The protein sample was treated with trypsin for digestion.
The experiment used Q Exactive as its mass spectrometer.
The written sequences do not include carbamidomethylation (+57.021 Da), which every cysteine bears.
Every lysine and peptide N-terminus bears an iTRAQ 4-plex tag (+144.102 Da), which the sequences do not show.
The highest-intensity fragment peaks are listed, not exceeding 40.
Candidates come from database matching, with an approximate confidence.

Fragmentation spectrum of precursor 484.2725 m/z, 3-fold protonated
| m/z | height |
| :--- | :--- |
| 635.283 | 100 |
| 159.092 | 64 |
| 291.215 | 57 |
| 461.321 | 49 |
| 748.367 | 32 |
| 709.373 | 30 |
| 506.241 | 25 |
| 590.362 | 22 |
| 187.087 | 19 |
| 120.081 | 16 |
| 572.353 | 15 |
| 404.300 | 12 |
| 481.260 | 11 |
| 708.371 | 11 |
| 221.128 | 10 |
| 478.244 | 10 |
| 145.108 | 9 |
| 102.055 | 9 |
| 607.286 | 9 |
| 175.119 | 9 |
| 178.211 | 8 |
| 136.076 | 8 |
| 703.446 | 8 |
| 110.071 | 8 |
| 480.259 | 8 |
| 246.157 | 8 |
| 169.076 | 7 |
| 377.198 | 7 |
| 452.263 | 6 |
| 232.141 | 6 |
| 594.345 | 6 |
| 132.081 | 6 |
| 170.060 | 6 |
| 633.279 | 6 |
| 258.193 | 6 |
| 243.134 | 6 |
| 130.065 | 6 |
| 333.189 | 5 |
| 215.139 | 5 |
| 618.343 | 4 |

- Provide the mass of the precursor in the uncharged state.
  Evaluating 3 × (m/z − 1.00728) gives 1449.796 Da.

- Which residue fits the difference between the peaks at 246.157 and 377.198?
  The gap is 131.041, which matches methionine (M), residue mass 131.040.

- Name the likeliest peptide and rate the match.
  TMEEILEGLK 0.99

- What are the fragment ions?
  imm(E) at 102.06, whole tag at 145.11, int EI-CO at 215.14, int EI at 243.13, b1 at 246.16, y1 at 291.22, b2 at 377.20, y2 at 404.30, y3 at 461.32, a3 at 478.24, b3 at 506.24, y4-H2O at 572.35, y4 at 590.36, a4 at 607.29, b4 at 635.28, y5 at 703.45, b5 at 748.37

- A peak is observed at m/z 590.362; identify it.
  The identity of the m/z 590.362 peak is y4: the last 4 residues (EGLK), charge 1+.